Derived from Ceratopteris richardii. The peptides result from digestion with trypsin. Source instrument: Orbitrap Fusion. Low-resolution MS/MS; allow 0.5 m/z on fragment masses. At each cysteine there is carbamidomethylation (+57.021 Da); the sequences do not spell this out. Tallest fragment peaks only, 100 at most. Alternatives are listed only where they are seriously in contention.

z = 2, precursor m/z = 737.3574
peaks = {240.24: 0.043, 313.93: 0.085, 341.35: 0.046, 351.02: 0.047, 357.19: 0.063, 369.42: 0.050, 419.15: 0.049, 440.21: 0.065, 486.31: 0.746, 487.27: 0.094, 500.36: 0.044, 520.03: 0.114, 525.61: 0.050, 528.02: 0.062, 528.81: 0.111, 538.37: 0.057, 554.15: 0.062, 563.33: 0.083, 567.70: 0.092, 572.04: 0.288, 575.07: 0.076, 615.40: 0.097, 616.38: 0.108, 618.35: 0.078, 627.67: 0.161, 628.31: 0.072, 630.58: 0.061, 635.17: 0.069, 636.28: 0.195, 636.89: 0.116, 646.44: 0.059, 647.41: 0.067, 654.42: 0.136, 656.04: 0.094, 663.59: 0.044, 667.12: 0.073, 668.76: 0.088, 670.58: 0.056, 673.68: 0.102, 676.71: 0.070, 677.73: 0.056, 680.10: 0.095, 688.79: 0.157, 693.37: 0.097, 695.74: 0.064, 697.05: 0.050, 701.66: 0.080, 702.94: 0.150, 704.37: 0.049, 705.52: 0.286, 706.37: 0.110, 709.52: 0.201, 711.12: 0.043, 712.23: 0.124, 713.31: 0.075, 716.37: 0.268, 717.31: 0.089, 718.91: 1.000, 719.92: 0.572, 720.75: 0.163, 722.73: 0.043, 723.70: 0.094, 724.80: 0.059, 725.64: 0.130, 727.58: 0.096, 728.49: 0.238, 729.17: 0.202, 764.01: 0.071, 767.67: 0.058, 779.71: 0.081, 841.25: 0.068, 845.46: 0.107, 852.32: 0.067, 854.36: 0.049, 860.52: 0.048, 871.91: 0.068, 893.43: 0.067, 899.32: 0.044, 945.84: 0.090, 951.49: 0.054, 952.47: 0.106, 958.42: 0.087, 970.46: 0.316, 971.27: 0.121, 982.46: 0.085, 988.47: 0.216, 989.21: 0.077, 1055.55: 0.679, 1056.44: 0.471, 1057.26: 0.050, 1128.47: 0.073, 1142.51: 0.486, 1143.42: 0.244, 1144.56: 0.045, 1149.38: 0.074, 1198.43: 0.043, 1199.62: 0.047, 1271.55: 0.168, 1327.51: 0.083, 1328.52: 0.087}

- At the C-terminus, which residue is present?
  K, that is, lysine.

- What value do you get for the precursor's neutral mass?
  A neutral mass of 1472.700 Da follows from (m/z − 1.00728) × 2.

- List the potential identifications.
  TTESPNQTEPIEK 99%

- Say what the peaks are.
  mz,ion
486.31,y4
1055.55,y9
1142.51,y10
1056.44,y9 M+1
970.46,b9-H2O
572.04,y10^2
716.37,y6
1143.42,y10 M+1
728.49,prec-H2O^2
988.47,b9
636.28,y11^2
1271.55,y11
971.27,b9-H2O M+1
615.40,y5
487.27,y4 M+1
717.31,y6 M+1
958.42,y8
1328.52,b12 M+1
1327.51,b12
419.15,b4
1198.43,b11